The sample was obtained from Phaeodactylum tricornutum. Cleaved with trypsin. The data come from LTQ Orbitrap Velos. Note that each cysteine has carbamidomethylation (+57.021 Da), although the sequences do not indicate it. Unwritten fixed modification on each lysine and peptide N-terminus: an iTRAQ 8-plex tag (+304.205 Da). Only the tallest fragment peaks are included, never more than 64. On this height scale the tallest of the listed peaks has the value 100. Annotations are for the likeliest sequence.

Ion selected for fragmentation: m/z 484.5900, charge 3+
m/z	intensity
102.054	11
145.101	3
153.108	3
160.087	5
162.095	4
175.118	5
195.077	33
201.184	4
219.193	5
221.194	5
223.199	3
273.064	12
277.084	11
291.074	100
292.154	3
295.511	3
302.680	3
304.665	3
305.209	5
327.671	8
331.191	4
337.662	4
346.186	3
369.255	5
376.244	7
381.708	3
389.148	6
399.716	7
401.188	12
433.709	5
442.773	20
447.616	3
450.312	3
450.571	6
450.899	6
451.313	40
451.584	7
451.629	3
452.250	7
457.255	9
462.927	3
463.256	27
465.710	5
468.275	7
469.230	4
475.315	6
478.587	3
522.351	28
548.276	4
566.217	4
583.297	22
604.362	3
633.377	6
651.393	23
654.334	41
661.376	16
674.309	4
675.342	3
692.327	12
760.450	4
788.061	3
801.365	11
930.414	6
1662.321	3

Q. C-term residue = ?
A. Lysine (K)

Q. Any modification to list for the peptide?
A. Yes. On the peptide: oxidation on M4.

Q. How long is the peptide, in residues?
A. A total of 7 residues.

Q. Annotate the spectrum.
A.
451.31	y1 +K
522.35	y2 +A
651.39	y3 +E
399.72	y4²⁺ +M(+15.99)
468.28	b1 +Y
583.30	b2 +D
654.33	b3 +A
801.37	b4 +M(+15.99)
930.41	b5 +E
633.38	y3-H2O
463.26	precursor-CH4SO³⁺
478.59	precursor-H2O³⁺
102.05	imm E
305.21	whole tag

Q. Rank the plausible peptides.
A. YDAM(+15.99)EAK
Estimated probability: 99%
Next best: -

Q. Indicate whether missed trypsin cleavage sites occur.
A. It has none.